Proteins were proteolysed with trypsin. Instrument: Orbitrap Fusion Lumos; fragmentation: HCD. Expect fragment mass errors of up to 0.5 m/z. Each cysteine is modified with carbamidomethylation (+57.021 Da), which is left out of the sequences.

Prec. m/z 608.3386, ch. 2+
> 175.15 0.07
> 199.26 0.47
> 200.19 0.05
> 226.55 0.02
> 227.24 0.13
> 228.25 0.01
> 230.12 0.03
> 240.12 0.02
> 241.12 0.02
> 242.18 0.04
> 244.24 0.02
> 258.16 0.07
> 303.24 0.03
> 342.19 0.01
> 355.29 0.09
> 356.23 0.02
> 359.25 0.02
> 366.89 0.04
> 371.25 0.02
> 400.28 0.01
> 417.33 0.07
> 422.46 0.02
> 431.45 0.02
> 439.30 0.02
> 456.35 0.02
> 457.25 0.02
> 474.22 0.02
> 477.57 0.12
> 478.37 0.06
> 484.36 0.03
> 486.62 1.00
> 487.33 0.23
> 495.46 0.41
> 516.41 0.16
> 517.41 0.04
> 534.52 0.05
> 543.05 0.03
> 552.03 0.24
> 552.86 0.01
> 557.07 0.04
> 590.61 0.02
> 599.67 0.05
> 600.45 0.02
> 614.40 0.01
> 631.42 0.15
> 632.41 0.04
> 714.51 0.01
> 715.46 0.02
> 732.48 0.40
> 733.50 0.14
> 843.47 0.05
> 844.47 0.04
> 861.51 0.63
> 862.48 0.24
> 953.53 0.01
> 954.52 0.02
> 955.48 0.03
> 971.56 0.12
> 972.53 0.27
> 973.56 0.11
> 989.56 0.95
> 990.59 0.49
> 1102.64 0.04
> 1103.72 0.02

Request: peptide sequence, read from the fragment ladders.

With m/z 608.3386 and charge 2+, the precursor has a neutral mass of 1214.663 Da.

Starting from water plus a proton (19.018), the y series reads from the C-terminus:
y1 175.15: +156.13 = R
y2 303.24: +128.09 = K/Q
y3 417.33: +114.09 = N
y4 516.41: +99.08 = V
y5 631.42: +115.01 = D
y6 732.48: +101.06 = T
y7 861.51: +129.03 = E
y8 989.56: +128.05 = K/Q
y9 1102.64: +113.08 = L/I
Delta (MH+ - last y): 113.03 = L/I

With a proton (1.007) as the starting point, the b ladder from the N-terminus reads:
b2 227.24: +226.23 = possibly E + P, or L/I + L/I
b3 355.29: +128.05 = K/Q
b4 484.36: +129.07 = E

The spectrum matches LIQETDVNKR, whose calculated mass is 1214.662 Da. The masses do not tell L from I or K from Q, so that choice is not read from the ladders.

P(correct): 99%
Assigned peaks: 175.15 y1; 303.24 y2; 417.33 y3; 516.41 y4; 631.42 y5; 732.48 y6; 366.89 y6^2; 861.51 y7; 989.56 y8; 495.46 y8^2; 1102.64 y9; 552.03 y9^2; 227.24 b2; 355.29 b3; 484.36 b4; 843.47 y7-H2O; 971.56 y8-H2O; 972.53 y8-NH3; 199.26 a2; 356.23 b3 13C; 517.41 y4 13C; 632.41 y5 13C; 733.50 y6 13C; 862.48 y7 13C; 973.56 y8-NH3 13C; 990.59 y8 13C; 1103.72 y9 13C